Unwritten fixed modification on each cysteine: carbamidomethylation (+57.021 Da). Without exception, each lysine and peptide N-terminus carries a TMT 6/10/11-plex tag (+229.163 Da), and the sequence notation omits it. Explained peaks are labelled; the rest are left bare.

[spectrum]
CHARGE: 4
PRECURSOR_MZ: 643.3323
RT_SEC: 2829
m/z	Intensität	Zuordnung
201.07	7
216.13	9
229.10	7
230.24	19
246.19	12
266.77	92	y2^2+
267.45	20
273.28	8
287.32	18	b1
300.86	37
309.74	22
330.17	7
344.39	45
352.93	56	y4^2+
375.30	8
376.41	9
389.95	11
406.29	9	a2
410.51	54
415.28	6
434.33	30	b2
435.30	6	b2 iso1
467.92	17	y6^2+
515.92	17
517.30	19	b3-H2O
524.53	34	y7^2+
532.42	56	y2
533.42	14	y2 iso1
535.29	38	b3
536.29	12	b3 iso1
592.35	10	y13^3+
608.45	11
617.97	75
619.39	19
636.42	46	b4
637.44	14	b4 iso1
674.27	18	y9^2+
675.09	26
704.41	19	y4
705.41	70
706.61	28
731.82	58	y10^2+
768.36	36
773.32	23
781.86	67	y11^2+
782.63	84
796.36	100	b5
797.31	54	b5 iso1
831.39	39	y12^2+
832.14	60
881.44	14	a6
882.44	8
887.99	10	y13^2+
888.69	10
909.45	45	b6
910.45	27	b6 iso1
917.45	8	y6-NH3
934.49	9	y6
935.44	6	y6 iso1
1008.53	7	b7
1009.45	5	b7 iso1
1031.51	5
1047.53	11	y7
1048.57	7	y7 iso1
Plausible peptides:
- GFTTCIVTNNWLDDGDKR 0.99
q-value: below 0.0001
Source protein: Bifunctional epoxide hydrolase 2 (Ephx2, P34914)
Organism: Mus musculus

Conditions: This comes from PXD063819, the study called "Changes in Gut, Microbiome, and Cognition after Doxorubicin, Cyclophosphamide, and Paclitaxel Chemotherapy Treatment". The sample was obtained from Mus musculus. Mice were treated with chemotherapy (doxorubicin, cyclophosphamide and paclitaxel) to relate intestinal inflammation, gut microbiome changes and cognitive changes. Proteins were quantified in one TMT multiplex combining treated and control samples, split into basic-pH super-fractions. Protease: trypsin. The measurements were made on Orbitrap Eclipse. Fragment masses are of low resolution, good to about 0.5 m/z.